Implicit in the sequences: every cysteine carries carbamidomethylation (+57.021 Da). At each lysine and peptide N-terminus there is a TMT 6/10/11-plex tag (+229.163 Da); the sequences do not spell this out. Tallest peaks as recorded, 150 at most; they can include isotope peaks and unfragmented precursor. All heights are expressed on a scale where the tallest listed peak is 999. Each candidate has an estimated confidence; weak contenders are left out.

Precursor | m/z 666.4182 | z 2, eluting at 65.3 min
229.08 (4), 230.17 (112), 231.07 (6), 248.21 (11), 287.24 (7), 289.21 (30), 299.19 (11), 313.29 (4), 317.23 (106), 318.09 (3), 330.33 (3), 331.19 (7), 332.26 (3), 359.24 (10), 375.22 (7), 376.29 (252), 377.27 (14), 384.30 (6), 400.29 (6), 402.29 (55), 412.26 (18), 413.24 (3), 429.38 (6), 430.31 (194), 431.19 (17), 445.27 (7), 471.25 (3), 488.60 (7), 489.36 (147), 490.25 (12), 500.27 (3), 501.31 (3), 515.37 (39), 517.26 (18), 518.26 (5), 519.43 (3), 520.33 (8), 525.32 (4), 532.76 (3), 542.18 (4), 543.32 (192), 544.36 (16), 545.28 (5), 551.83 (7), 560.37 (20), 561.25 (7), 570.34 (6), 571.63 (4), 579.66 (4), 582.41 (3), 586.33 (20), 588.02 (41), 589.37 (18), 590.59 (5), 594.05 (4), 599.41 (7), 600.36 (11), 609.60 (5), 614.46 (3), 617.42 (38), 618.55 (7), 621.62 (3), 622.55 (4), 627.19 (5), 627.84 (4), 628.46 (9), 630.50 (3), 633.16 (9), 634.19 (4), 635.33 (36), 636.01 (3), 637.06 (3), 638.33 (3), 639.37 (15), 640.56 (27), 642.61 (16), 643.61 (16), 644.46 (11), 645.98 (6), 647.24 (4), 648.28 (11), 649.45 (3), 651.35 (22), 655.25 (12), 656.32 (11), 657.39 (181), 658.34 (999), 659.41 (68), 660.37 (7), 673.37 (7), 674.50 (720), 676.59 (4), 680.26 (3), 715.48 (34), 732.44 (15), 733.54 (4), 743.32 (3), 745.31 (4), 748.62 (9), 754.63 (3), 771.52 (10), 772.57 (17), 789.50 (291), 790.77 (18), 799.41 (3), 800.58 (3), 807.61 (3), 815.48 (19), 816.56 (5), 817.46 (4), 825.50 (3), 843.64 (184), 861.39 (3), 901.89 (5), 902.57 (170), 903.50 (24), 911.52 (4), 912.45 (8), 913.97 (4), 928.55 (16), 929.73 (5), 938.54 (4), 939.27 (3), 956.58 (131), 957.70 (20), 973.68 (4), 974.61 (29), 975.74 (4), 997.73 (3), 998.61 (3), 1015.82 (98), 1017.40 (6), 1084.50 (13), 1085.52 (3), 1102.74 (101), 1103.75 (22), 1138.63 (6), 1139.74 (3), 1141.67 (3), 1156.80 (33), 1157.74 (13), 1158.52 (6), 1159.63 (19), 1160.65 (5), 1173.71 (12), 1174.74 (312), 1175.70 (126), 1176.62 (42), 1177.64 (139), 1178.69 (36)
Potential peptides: {"SLIN[Deamidated]GQIK": "99%"}
Formula: C54[13C]8H108N12[15N]2O17 | Calculated monoisotopic mass: 1330.8226 Da | Share of listed intensity explained: 66% | Bonds covered: 7 of 7 | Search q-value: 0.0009 | Protein match: Transcobalamin-1 (TCN1, P20061) | Protein positions: 201-208 | Precursor neutral mass: 1330.822 Da | Residues whose order the peaks leave open: none
Marked peaks: 376.29 [y1], 489.36 [y2], 617.42 [y3], 674.50 [y4], 789.50 [y5], 902.57 [y6], 1015.82 [y7], 317.23 [b1], 430.31 [b2], 543.32 [b3], 658.34 [b4], 715.48 [b5], 843.64 [b6], 956.58 [b7], 289.21 [a1], 402.29 [a2], 515.37 [a3], 377.27 [y1 iso1], 431.19 [b2 iso1], 490.25 [y2 iso1], 544.36 [b3 iso1], 618.55 [y3 iso1], 659.41 [b4 iso1], 903.50 [y6 iso1], 957.70 [b7 iso1]

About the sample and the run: Species: Homo sapiens. Sample conditions: material: bronchoalveolar lavage fluid supernatant; mixed groups: active TB pretreatment and end of treatment in one TMT set; extract: albumin and IgG depleted, C18 StageTip fractionated peptides; fraction: fraction 6. Digestion was done with trypsin. The instrument in this experiment was Orbitrap Fusion Lumos; ions were fragmented by CID. Fragment tolerance: 0.5 m/z.